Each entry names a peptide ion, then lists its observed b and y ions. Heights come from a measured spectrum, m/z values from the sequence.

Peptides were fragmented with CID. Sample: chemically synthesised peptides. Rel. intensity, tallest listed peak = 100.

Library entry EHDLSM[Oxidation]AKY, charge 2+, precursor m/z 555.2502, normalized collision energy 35
1) 843.392 : 100 = y7
2) 615.281 : 83 = y5
3) 464.713 : 67 = b8^2+
4) 490.729 : 50 = y8^2+
5) 800.324 : 50 = b7
6) 267.109 : 33 = b2
7) 528.249 : 33 = y4
8) 728.365 : 33 = y6
9) 310.176 : 17 = y2
10) 381.213 : 17 = y3
11) 382.136 : 17 = b3
12) 495.220 : 17 = b4
13) 729.287 : 17 = b6

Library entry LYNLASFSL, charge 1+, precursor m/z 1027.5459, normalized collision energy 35
1) 896.451 : 100 = b8
2) 809.419 : 35 = b7
3) 914.462 : 33 = y8
4) 575.319 : 15 = b5
5) 662.351 : 12 = b6
6) 391.198 : 7 = b3
7) 751.398 : 6 = y7
8) 504.282 : 5 = b4
9) 524.271 : 5 = y5
10) 637.356 : 4 = y6
11) 366.202 : 2 = y3
12) 453.234 : 1 = y4

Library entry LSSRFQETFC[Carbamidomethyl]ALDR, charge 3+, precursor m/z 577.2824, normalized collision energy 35
1) 634.298 : 100 = y5
2) 765.362 : 58 = y12^2+
3) 474.267 : 50 = y4
4) 781.366 : 42 = y6
5) 475.241 : 40 = b8^2+
6) 808.878 : 38 = y13^2+
7) 548.775 : 35 = b9^2+
8) 403.230 : 27 = y3
9) 391.187 : 24 = y6^2+
10) 628.790 : 24 = b10^2+
11) 664.309 : 22 = b11^2+
12) 949.474 : 14 = b8
13) 317.652 : 13 = y5^2+
14) 719.383 : 12 = b6
15) 424.717 : 11 = b7^2+
16) 720.851 : 11 = b12^2+
17) 778.364 : 11 = b13^2+
18) 882.414 : 11 = y7
19) 290.146 : 10 = y2
20) 848.426 : 10 = b7
21) 441.711 : 8 = y7^2+
22) 360.195 : 7 = b6^2+
23) 506.232 : 7 = y8^2+
24) 721.846 : 7 = y11^2+
25) 1096.542 : 6 = b9
26) 444.257 : 5 = b4
27) 570.261 : 5 = y9^2+
28) 175.119 : 4 = y1
29) 201.123 : 4 = b2
30) 643.795 : 4 = y10^2+
31) 1011.456 : 4 = y8
32) 591.325 : 3 = b5
33) 237.637 : 2 = y4^2+
34) 288.155 : 2 = b3
35) 202.119 : 1 = y3^2+

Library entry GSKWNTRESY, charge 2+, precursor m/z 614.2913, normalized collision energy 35
1) 955.427 : 100 = y7
2) 523.754 : 99 = b9^2+
3) 769.348 : 72 = y6
4) 542.265 : 55 = y8^2+
5) 459.235 : 36 = b4
6) 480.238 : 25 = b8^2+
7) 655.305 : 23 = y5
8) 573.278 : 19 = b5
9) 554.257 : 16 = y4
10) 830.427 : 10 = b7
11) 585.781 : 9 = y9^2+
12) 959.469 : 7 = b8
13) 269.113 : 6 = y2
14) 273.156 : 6 = b3
15) 415.717 : 6 = b7^2+
16) 182.081 : 4 = y1
17) 478.217 : 4 = y7^2+
18) 1046.501 : 4 = b9
19) 398.156 : 3 = y3
20) 674.326 : 3 = b6
21) 337.666 : 1 = b6^2+
22) 1083.522 : 1 = y8

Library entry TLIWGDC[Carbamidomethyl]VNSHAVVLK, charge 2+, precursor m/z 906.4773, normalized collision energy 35
1) 742.869 : 100 = y13^2+
2) 799.411 : 62 = y14^2+
3) 1298.652 : 47 = y12
4) 1126.604 : 33 = y10
5) 867.505 : 29 = y8
6) 1484.731 : 18 = y13
7) 1453.689 : 17 = b13
8) 1552.758 : 17 = b14
9) 753.462 : 10 = y7
10) 966.573 : 10 = y9
11) 1241.631 : 10 = y11
12) 359.265 : 9 = y3
13) 649.830 : 9 = y12^2+
14) 1354.621 : 9 = b12
15) 514.302 : 8 = b4
16) 776.882 : 8 = b14^2+
17) 686.351 : 7 = b6
18) 833.424 : 7 = b15^2+
19) 1665.842 : 7 = b15
20) 529.371 : 6 = y5
21) 666.430 : 6 = y6
22) 945.450 : 6 = b8
23) 458.334 : 5 = y4
24) 1283.584 : 5 = b11
25) 621.319 : 4 = y11^2+
26) 727.348 : 4 = b13^2+
27) 846.381 : 4 = b7
28) 1146.525 : 4 = b10
29) 328.223 : 3 = b3
30) 563.805 : 3 = y10^2+
31) 571.324 : 3 = b5
32) 855.953 : 3 = y15^2+
33) 260.197 : 2 = y2
34) 677.814 : 2 = b12^2+
35) 1059.493 : 2 = b9
36) 1597.816 : 2 = y14

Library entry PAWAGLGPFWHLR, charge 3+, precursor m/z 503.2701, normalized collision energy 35
1) 670.357 : 100 = y11^2+
2) 541.798 : 49 = y9^2+
3) 425.262 : 44 = y3
4) 577.317 : 38 = y10^2+
5) 428.235 : 25 = y6^2+
6) 705.875 : 19 = y12^2+
7) 426.214 : 17 = b4
8) 456.746 : 16 = y7^2+
9) 611.341 : 14 = y4
10) 750.393 : 14 = b8
11) 379.708 : 12 = y5^2+
12) 355.176 : 11 = b3
13) 596.319 : 10 = b6
14) 653.341 : 9 = b7
15) 169.097 : 8 = b2
16) 912.484 : 8 = y7
17) 288.203 : 6 = y2
18) 483.235 : 6 = b5
19) 855.462 : 6 = y6
20) 513.288 : 5 = y8^2+
21) 175.119 : 4 = y1
22) 610.804 : 4 = b11^2+
23) 758.410 : 4 = y5
24) 897.462 : 4 = b9
25) 213.135 : 3 = y3^2+
26) 306.174 : 3 = y4^2+
27) 667.346 : 3 = b12^2+
28) 1082.589 : 2 = y9
29) 1083.541 : 1 = b10

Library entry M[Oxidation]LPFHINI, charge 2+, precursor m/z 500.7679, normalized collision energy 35
1) 740.409 : 100 = y6
2) 435.221 : 37 = b7^2+
3) 261.127 : 30 = b2
4) 755.391 : 11 = b6
5) 869.434 : 8 = b7
6) 370.708 : 7 = y6^2+
7) 246.145 : 6 = y2
8) 359.229 : 3 = y3
9) 642.307 : 3 = b5
10) 643.356 : 3 = y5
11) 358.180 : 2 = b3
12) 378.199 : 2 = b6^2+